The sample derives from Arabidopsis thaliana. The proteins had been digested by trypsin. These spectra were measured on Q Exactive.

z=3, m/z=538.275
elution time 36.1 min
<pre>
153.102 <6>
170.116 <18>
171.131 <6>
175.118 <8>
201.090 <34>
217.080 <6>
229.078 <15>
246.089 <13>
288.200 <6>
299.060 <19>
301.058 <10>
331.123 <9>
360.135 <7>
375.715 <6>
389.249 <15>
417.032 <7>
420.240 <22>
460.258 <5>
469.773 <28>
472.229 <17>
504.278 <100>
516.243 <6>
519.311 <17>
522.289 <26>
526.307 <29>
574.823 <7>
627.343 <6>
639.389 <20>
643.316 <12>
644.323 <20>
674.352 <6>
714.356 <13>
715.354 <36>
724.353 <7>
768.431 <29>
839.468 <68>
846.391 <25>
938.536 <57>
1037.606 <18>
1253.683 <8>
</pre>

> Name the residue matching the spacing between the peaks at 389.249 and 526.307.
The residue mass of histidine (H) is 137.059, which matches the gap of 137.058.

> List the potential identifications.
MNNSEVVAEIHTLR (prob. 99%)

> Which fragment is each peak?
175.118: y1 | 217.080: int SE | 246.089: b2 | 288.200: y2 | 331.123: int NSE | 360.135: b3 | 375.715: y6-H2O++ | 389.249: y3 | 420.240: y7++ | 469.773: y8++ | 519.311: y9++ | 526.307: y4 | 574.823: y10-H2O++ | 627.343: y11++ | 639.389: y5 | 768.431: y6 | 839.468: y7 | 938.536: y8 | 1037.606: y9 | 1253.683: y11

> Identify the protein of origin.
Uncharacterized protein (AN1_LOCUS3586, A0A654EKR0), residues 724 to 737 (other genes whose proteins hold it: 3).